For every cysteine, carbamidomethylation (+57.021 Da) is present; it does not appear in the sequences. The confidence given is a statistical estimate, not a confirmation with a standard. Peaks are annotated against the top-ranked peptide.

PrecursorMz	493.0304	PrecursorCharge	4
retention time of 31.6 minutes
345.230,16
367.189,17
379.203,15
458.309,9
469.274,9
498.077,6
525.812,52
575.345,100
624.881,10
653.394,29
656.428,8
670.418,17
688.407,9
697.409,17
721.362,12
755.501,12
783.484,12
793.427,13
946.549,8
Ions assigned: 469.274 = y8^2, 525.812 = y9^2 +L, 575.345 = y10^2 +V, 624.881 = y11^2 +V, 653.394 = y12^2 +G, 379.203 = b3 +SKY, 721.362 = b7, 688.407 = y13-NH3^2
Possible sequences:
* SKYPTSGVVLRPGFIYGK (prob. 0.90)
Mods: none | Formula: C93H145N23O24 | Calculated monoisotopic mass: 1968.0833 Da | Explained intensity: 64% | Bond coverage: 6 of 17 | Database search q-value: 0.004 | Residues whose order the peaks leave open: S1-Y3, P4-S6, R11-K18

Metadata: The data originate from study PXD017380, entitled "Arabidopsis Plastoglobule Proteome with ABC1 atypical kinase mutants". Species sampled: Arabidopsis thaliana. Experimental condition: strain: Col-0; time: 2.5 weeks growth; medium: soil, 16 hour photoperiod. The digesting enzyme was trypsin. Recorded on Q Exactive.